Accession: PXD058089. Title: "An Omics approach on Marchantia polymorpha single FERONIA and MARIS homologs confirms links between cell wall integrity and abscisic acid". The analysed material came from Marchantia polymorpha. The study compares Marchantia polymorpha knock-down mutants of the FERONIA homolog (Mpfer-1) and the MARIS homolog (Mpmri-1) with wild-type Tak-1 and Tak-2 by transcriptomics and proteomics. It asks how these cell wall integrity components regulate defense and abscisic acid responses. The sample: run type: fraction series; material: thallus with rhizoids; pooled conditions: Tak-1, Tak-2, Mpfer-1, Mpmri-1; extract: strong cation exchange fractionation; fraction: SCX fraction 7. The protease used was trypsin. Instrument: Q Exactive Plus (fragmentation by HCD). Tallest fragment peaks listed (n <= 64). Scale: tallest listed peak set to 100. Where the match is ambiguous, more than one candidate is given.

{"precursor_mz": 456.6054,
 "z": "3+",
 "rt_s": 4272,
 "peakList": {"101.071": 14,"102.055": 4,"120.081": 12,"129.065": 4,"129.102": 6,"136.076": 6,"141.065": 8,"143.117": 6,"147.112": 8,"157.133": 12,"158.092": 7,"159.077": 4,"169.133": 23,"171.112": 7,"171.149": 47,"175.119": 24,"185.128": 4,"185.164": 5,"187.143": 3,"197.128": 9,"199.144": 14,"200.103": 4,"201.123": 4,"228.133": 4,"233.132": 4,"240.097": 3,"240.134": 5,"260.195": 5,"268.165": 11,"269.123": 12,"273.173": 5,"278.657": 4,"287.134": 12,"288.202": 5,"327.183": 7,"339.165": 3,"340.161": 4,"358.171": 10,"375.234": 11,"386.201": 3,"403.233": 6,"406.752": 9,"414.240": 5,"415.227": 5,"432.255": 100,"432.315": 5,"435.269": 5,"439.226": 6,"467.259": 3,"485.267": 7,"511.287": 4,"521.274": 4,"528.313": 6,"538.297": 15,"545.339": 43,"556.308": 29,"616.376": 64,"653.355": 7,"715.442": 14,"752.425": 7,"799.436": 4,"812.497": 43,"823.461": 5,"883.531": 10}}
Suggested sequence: VVGTQAPVALGSLR - 99%
Modified residues: none | Theoretical neutral mass: 1366.7932 Da | Bonds covered: 10 of 13 | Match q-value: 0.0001 | From protein: NAD-dependent epimerase/dehydratase domain-containing protein (AXG93_464s1100, A0A176WQI7) | Protein positions: 360-373 | Protein's organism: Marchantia polymorpha | Precursor neutral mass: 1366.794 Da
Ion assignments:
y1: 175.119
y2: 288.202
y3: 375.234
y4: 432.255
y5: 545.339
y5 2+: 273.173
y6: 616.376
y7: 715.442
y8: 812.497
y8 2+: 406.752
y9: 883.531
b2: 199.144
b5: 485.267
b6: 556.308
b7: 653.355
b8: 752.425
b9: 823.461
y1-NH3: 158.092
y4-H2O: 414.240
y4-NH3: 415.227
y5-NH3: 528.313
b5-H2O: 467.259
b6-H2O: 538.297
a2: 171.149
int. GT-H2O: 141.065
int. VA-CO: 143.117
int. AL-CO: 157.133
int. GT: 159.077
int. PV-CO: 169.133
int. VA: 171.112
int. AL: 185.128
int. PV: 197.128
int. QA: 200.103
int. SL: 201.123
int. APV: 268.165
int. GTQ-H2O: 269.123
int. GTQ: 287.134
int. GTQA: 358.171
int. VGTQ: 386.201
imm Q: 101.071